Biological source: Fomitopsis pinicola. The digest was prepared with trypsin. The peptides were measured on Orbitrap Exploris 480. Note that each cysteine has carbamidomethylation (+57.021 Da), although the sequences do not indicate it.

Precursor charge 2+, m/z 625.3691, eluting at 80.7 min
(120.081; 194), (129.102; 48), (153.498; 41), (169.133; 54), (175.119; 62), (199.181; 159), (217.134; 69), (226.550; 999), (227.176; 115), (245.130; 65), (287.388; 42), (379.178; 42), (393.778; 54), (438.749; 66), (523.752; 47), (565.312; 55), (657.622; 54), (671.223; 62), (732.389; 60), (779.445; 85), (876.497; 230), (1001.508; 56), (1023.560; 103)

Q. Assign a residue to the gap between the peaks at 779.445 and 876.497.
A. Difference 97.052, in line with proline (P) (residue mass 97.053).

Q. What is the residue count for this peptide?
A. A total of 10 residues.

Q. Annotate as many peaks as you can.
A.
y1	175.119
y4	565.312
y6	779.445
y7	876.497
y7^2	438.749
y8	1023.560
b2	227.176
a2	199.181
immonium F	120.081

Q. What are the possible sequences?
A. ILFPTLQYVR
Match confidence: 0.99

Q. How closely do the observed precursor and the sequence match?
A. The computed m/z is 625.3688; the error is therefore +0.5 ppm.